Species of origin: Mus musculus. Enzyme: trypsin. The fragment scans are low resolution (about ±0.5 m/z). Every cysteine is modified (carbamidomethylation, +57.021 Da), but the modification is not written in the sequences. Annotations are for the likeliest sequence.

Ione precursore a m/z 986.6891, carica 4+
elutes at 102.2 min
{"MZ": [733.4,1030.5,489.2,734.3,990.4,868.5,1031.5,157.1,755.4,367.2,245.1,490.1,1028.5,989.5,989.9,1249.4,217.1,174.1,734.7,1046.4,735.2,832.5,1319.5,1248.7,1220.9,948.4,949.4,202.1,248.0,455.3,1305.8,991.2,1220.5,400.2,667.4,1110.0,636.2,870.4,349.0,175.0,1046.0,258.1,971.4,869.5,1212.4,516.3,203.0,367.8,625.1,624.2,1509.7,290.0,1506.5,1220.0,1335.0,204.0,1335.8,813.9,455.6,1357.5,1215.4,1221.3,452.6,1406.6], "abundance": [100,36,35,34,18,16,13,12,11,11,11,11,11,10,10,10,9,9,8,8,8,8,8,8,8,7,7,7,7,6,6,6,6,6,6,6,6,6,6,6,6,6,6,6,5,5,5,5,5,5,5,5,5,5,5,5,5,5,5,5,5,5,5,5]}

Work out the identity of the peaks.
y4 (489.2), y4++ (245.1), y5 +F (636.2), y6 +P (733.4), y6++ (367.2), y7 +V (832.5), y9 +PT (1030.5), y11 +CE (1319.5), y12 +S (1406.6), y17++ (989.5), y18++ +L (1046.4), y19++ +Q (1110.0), b2 +NS (202.1), b7 (755.4), b8 +I (868.5), b9 +C (1028.5), y1-H2O (157.1), a2 (174.1), y19-H2O+++ or y19-NH3+++ (734.7), y4 isotope (490.1), y6 isotope (734.3), b8 isotope (869.5), y9 isotope (1031.5)

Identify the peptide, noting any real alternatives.
NSPDNKVICSCTEGYQLAEDQKSCEPTVPFPCGR
Posterior probability: 99%

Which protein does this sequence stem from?
Coagulation factor IX (F9, P16294), residues 147 to 180.